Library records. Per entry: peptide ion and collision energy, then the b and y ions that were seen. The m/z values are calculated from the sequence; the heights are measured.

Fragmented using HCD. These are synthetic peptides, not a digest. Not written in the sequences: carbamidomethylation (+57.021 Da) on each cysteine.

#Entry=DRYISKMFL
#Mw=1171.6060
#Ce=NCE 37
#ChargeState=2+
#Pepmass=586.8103
894.450 ... 25 (b7), 763.410 ... 100 (b6)
635.315 ... 35 (b5), 548.283 ... 24 (b4)
521.263 ... 7 (b8(2+)), 447.729 ... 20 (b7(2+))
435.199 ... 11 (b3), 279.170 ... 37 (y2)
272.135 ... 12 (b2), 132.102 ... 14 (y1)
$$$$

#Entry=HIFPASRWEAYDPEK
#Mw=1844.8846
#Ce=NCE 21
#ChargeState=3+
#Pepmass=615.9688
854.920 ... 18 (y14(2+)), 850.397 ... 9 (b14(2+))
798.378 ... 85 (y13(2+)), 785.875 ... 1 (b13(2+))
737.349 ... 100 (b12(2+)), 724.844 ... 20 (y12(2+))
722.336 ... 2 (y6), 679.836 ... 1 (b11(2+))
598.304 ... 7 (b10(2+)), 597.283 ... 3 (y9(2+))
562.785 ... 2 (b9(2+)), 405.224 ... 2 (b7(2+))
398.219 ... 10 (b3), 373.208 ... 79 (y3)
276.155 ... 1 (y2), 251.150 ... 52 (b2)
147.113 ... 8 (y1)
$$$$

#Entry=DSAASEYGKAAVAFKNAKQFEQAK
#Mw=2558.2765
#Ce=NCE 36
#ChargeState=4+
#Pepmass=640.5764
1191.648 ... 9 (y10), 1064.563 ... 20 (y19(2+))
1063.553 ... 28 (y9), 1000.042 ... 26 (y18(2+))
980.432 ... 4 (b10), 949.510 ... 21 (y8)
918.510 ... 48 (y17(2+)), 889.999 ... 10 (y16(2+))
878.473 ... 27 (y7), 825.952 ... 65 (y15(2+))
815.424 ... 8 (y23(3+)), 790.433 ... 39 (y14(2+))
786.413 ... 71 (y22(3+)), 762.734 ... 100 (y21(3+))
754.915 ... 28 (y13(2+)), 750.378 ... 34 (y6)
739.055 ... 100 (y20(3+)), 710.044 ... 21 (y19(3+))
705.380 ... 57 (y12(2+)), 669.862 ... 31 (y11(2+))
667.030 ... 38 (y18(3+)), 622.320 ... 32 (y5)
612.676 ... 15 (y17(3+)), 596.328 ... 24 (y10(2+))
593.669 ... 8 (y16(3+)), 561.215 ... 4 (b6)
532.280 ... 23 (y9(2+)), 490.720 ... 3 (b10(2+))
475.259 ... 19 (y8(2+)), 475.251 ... 19 (y4)
439.740 ... 4 (y7(2+)), 346.208 ... 22 (y3)
345.140 ... 16 (b4), 274.103 ... 35 (b3)
218.150 ... 38 (y2), 203.066 ... 96 (b2)
147.113 ... 47 (y1)
$$$$

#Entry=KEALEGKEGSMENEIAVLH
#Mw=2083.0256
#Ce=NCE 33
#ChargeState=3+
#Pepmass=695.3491
1160.562 ... 1 (b11), 1142.551 ... 1 (y10)
1055.519 ... 1 (y9), 1029.521 ... 1 (b10)
978.473 ... 1 (y18(2+)), 964.985 ... 1 (b18(2+))
942.489 ... 1 (b9), 924.479 ... 1 (y8)
913.951 ... 1 (y17(2+)), 908.443 ... 1 (b17(2+))
885.468 ... 1 (b8), 878.433 ... 1 (y16(2+))
858.909 ... 2 (b16(2+)), 823.391 ... 2 (b15(2+))
821.891 ... 1 (y15(2+)), 795.436 ... 2 (y7)
766.849 ... 5 (b14(2+)), 757.369 ... 2 (y14(2+))
756.425 ... 1 (b7), 728.859 ... 1 (y13(2+))
702.327 ... 2 (b13(2+)), 681.393 ... 1 (y6)
628.330 ... 2 (b6), 580.784 ... 1 (b11(2+))
571.779 ... 1 (y10(2+)), 571.309 ... 3 (b5)
552.350 ... 3 (y5), 515.264 ... 1 (b10(2+))
471.748 ... 1 (b9(2+)), 462.743 ... 1 (y8(2+))
442.266 ... 4 (b4), 439.266 ... 8 (y4)
368.229 ... 6 (y3), 329.182 ... 4 (b3)
276.679 ... 1 (y5(2+)), 269.161 ... 32 (y2)
258.145 ... 5 (b2), 220.137 ... 1 (y4(2+))
156.077 ... 100 (y1)
$$$$

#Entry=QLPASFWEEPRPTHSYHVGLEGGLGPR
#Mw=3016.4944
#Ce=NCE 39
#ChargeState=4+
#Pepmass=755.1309
1676.850 ... 4 (y16), 1676.818 ... 4 (b14)
1579.798 ... 5 (y15), 1478.750 ... 5 (y14)
1341.691 ... 26 (y13), 1254.659 ... 16 (y12)
1091.596 ... 30 (y11), 965.506 ... 5 (y18(2+))
954.537 ... 48 (y10), 855.468 ... 100 (y9)
838.929 ... 24 (y16(2+)), 838.913 ... 24 (b14(2+))
830.420 ... 4 (b7), 821.401 ... 11 (b21(3+))
798.447 ... 14 (y8), 790.402 ... 6 (y15(2+))
739.879 ... 13 (y14(2+)), 685.363 ... 29 (y7)
671.349 ... 4 (y13(2+)), 671.333 ... 4 (b11(2+))
556.320 ... 58 (y6), 546.301 ... 6 (y11(2+))
499.299 ... 6 (y5), 442.277 ... 6 (y4)
329.193 ... 14 (y3), 272.172 ... 5 (y2)
242.150 ... 12 (b2), 175.119 ... 31 (y1)
$$$$

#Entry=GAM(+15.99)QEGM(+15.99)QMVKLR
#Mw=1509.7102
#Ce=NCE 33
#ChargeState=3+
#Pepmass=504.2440
1107.565 ... 7 (y9), 978.522 ... 13 (y8)
921.501 ... 2 (y7), 774.465 ... 35 (y6)
737.259 ... 3 (b7), 691.833 ... 22 (y11(2+))
646.407 ... 49 (y5), 618.315 ... 37 (y10(2+))
554.286 ... 68 (y9(2+)), 533.202 ... 4 (b5)
515.366 ... 72 (y4), 489.765 ... 100 (y8(2+))
461.254 ... 11 (y7(2+)), 416.298 ... 73 (y3)
404.160 ... 2 (b4), 387.736 ... 12 (y6(2+))
323.707 ... 6 (y5(2+)), 288.203 ... 33 (y2)
276.101 ... 68 (b3), 258.187 ... 5 (y4(2+))
208.653 ... 3 (y3(2+)), 175.119 ... 55 (y1)
129.066 ... 35 (b2)
$$$$

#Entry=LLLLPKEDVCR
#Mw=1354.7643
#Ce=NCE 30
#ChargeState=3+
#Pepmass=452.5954
1016.519 ... 1 (y8), 903.435 ... 34 (y7)
806.383 ... 10 (y6), 678.288 ... 24 (y5)
621.847 ... 8 (y10(2+)), 565.305 ... 13 (y9(2+))
549.245 ... 6 (y4), 508.763 ... 17 (y8(2+))
452.221 ... 100 (y7(2+)), 434.218 ... 6 (y3)
403.695 ... 11 (y6(2+)), 340.259 ... 2 (b3)
335.150 ... 2 (y2), 227.175 ... 23 (b2)
175.119 ... 2 (y1)
$$$$

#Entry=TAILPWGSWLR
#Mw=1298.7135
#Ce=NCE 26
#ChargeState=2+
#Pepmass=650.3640
1127.636 ... 4 (y9), 1014.552 ... 14 (y8)
1012.525 ... 1 (b9), 901.468 ... 100 (y7)
826.446 ... 1 (b8), 804.415 ... 4 (y6)
739.414 ... 1 (b7), 682.392 ... 1 (b6)
618.336 ... 4 (y5), 599.840 ... 1 (y10(2+))
564.322 ... 1 (y9(2+)), 561.314 ... 1 (y4)
507.780 ... 13 (y8(2+)), 496.313 ... 1 (b5)
474.282 ... 1 (y3), 451.238 ... 32 (y7(2+))
402.711 ... 1 (y6(2+)), 399.260 ... 17 (b4)
288.203 ... 1 (y2), 286.176 ... 59 (b3)
175.119 ... 1 (y1), 173.092 ... 10 (b2)
$$$$

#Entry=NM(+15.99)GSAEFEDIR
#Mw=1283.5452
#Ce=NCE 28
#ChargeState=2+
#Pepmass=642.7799
1023.474 ... 100 (y9), 997.357 ... 4 (b9)
966.453 ... 23 (y8), 882.330 ... 1 (b8)
879.421 ... 33 (y7), 808.384 ... 32 (y6)
753.287 ... 1 (b7), 679.341 ... 36 (y5)
606.219 ... 3 (b6), 585.758 ... 8 (y10(2+))
532.273 ... 14 (y4), 477.176 ... 2 (b5)
406.139 ... 8 (b4), 403.230 ... 9 (y3)
319.107 ... 8 (b3), 288.203 ... 48 (y2)
262.086 ... 51 (b2), 175.119 ... 8 (y1)
$$$$

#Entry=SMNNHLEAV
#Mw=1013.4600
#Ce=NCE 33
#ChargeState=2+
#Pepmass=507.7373
826.351 ... 78 (b7), 796.395 ... 34 (y7)
697.309 ... 41 (b6), 584.225 ... 58 (b5)
219.080 ... 25 (b2), 189.123 ... 86 (y2)
118.086 ... 100 (y1)
$$$$

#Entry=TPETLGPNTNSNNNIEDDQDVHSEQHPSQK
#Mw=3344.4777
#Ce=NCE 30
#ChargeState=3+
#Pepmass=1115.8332
1402.609 ... 28 (y25(2+)), 1077.507 ... 15 (y9)
940.448 ... 44 (y8), 724.374 ... 9 (y6)
599.304 ... 8 (b6), 542.282 ... 9 (b5)
539.257 ... 9 (y9(2+)), 459.256 ... 100 (y4)
429.198 ... 44 (b4), 362.203 ... 8 (y3)
328.150 ... 37 (b3), 199.108 ... 16 (b2)
$$$$